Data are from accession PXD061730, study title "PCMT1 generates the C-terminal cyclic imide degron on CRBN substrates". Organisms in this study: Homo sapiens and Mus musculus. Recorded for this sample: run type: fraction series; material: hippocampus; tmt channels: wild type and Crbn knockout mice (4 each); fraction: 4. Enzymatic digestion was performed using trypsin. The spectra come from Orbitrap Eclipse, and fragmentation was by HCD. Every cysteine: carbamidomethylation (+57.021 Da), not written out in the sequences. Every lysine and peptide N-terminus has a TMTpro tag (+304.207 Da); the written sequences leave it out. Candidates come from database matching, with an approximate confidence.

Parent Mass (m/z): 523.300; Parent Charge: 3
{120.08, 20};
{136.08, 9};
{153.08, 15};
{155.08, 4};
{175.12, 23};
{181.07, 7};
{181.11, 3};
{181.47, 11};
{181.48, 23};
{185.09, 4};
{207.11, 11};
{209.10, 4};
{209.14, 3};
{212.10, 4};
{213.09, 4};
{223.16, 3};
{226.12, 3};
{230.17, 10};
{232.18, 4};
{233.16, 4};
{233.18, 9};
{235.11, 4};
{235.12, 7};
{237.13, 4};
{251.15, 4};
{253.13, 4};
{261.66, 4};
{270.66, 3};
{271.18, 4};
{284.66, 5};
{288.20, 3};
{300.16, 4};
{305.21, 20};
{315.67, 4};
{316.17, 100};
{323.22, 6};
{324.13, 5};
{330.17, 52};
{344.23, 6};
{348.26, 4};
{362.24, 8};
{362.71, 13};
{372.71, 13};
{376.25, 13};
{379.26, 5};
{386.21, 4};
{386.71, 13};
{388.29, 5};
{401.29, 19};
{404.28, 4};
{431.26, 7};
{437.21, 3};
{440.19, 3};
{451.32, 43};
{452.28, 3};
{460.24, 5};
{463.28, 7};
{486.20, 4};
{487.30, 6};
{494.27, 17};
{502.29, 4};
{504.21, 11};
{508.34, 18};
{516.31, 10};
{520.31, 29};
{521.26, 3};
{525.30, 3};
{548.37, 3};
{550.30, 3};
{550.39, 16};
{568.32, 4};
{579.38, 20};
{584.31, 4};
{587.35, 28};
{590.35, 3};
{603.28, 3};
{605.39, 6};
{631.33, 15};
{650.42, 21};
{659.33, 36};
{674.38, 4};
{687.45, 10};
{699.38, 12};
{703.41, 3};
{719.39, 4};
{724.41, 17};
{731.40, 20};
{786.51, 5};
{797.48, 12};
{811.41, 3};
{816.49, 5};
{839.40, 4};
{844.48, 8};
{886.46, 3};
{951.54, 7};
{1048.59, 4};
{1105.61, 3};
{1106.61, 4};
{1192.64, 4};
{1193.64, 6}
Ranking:
- ASGPGGLHADLLR (0.99)
PTMs: only the fixed ones; Chemical formula: C62[13C]7H115N19[15N]2O20; Monoisotopic mass: 1566.8803 Da; Share of listed intensity explained: 28%; Backbone bonds with an ion: 12 of 12; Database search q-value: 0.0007; Specificity: one end was not made by the enzyme; Order not shown by the fragments: none
Fragment annotation:
mz,ion
520.31,b3
587.35,y5
175.12,y1
731.40,b6
305.21,intact tag
401.29,y3
724.41,y6
376.25,b1
362.71,y6 2+
516.31,y4
844.48,b7
463.28,b2
951.54,y9
324.13,internal HAD
816.49,a7
674.38,b5
300.16,internal ADL
584.31,b10 2+
1048.59,y10
212.10,internal GPG
1192.64,y12
502.29,b3-H2O
348.26,a1
271.18,y2-NH3
1106.61,y11 isotope
437.21,internal LHAD
703.41,a6
288.20,y2
1105.61,y11